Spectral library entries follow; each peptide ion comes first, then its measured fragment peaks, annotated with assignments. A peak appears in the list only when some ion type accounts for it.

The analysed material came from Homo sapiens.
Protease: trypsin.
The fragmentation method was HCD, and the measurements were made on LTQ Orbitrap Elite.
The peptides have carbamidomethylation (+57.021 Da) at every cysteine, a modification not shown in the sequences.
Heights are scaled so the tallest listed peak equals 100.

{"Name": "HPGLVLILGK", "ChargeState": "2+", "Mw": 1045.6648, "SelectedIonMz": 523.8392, "productMz": [129.102, 130.086, 147.112, 155.081, 171.112, 185.164, 186.123, 187.108, 199.180, 204.134, 213.159, 227.175, 235.118, 268.165, 270.180, 274.130, 292.139, 317.217, 326.242, 367.233, 383.263, 405.225, 430.302, 455.308, 476.295, 480.317, 486.284, 504.294, 514.833, 543.388, 589.380, 593.401, 599.365, 617.377, 642.458, 712.450, 730.459, 755.536, 812.557, 825.543, 882.553, 900.565, 909.609], "RelativeIntensity": [38, 24, 28, 20, 3, 3, 18, 4, 5, 84, 4, 3, 100, 29, 12, 22, 2, 44, 10, 34, 23, 3, 16, 20, 3, 48, 11, 17, 42, 16, 4, 22, 38, 33, 9, 41, 27, 8, 24, 15, 4, 3, 27], "label": ["y1-H2O", "y1-NH3", "y1", "internal-PG", "internal-GL", "internal-LV-CO", "y2-H2O", "y2-NH3", "internal-LI-CO", "y2", "internal-LV", "internal-LI", "b2", "internal-PGL", "internal-GLV", "b3-H2O", "b3", "y3", "internal-LVL", "internal-PGLV", "internal-GLVL", "b4", "y4", "y9^2", "a5", "internal-PGLVL", "b5-H2O", "b5", "parent-H2O^2", "y5", "a6", "internal-PGLVLI", "b6-H2O", "b6", "y6", "b7-H2O", "b7", "y7", "y8", "b8-H2O", "b9-H2O", "b9", "y9"]}
Assignment confidence: 99%

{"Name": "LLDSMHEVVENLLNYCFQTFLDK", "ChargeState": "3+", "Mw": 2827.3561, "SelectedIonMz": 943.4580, "productMz": [120.081, 129.102, 130.086, 136.076, 147.113, 199.180, 200.139, 226.082, 227.175, 228.133, 229.117, 244.092, 250.118, 262.139, 278.112, 308.106, 343.160, 375.222, 377.182, 436.163, 438.144, 522.293, 577.278, 623.341, 634.302, 669.336, 690.845, 691.347, 697.331, 734.373, 751.394, 826.372, 898.462, 925.444, 1024.516, 1040.476, 1058.494, 1153.552, 1221.553, 1239.594, 1267.598, 1318.579, 1335.609, 1380.680, 1448.693], "RelativeIntensity": [21, 14, 7, 31, 25, 43, 14, 18, 22, 18, 7, 19, 18, 52, 14, 13, 18, 35, 13, 14, 15, 37, 17, 53, 33, 16, 20, 26, 22, 18, 24, 52, 54, 88, 70, 19, 72, 55, 41, 7, 100, 17, 65, 35, 19], "label": ["Imm-F", "y1-H2O", "y1-NH3", "Imm-Y", "y1", "a2", "internal-NL-CO", "internal-EN-H2O", "b2", "internal-NL", "internal-LD", "internal-EN", "internal-NY-CO", "y2", "internal-NY", "internal-CF", "internal-VEN", "y3", "internal-FQT", "internal-CFQ", "internal-NYC", "y4", "b10^2", "y5", "b11^2", "a6", "b12^2", "b12^2 M+1", "b6", "y6-NH3", "y6", "b7", "y7", "b8", "b9", "y8-H2O", "y8", "b10", "y9", "a11", "b11", "y10-NH3", "y10", "b12", "y11"]}
Assignment confidence: 99%

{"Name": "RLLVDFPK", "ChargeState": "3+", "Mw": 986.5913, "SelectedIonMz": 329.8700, "productMz": [120.081, 129.102, 129.112, 130.086, 147.112, 215.101, 217.134, 226.154, 227.138, 235.107, 242.197, 244.165, 245.129, 253.165, 263.101, 270.191, 355.281, 365.265, 383.275, 391.233, 454.347, 482.345, 488.251, 506.259, 587.319, 597.370, 605.327], "RelativeIntensity": [20, 16, 1, 8, 19, 4, 1, 18, 1, 13, 31, 100, 3, 4, 2, 56, 65, 4, 92, 19, 9, 7, 5, 25, 2, 12, 6], "label": ["Imm-F", "y1-H2O", "a1", "y1-NH3", "y1", "internal-VD", "internal-FP-CO", "y2-H2O", "y2-NH3", "internal-DF-CO", "a2", "y2", "internal-FP", "b2-NH3", "internal-DF", "b2", "a3", "b3-H2O", "b3", "y3", "a4", "b4", "y4-H2O", "y4", "y5-H2O", "b5", "y5"]}
Assignment confidence: 99%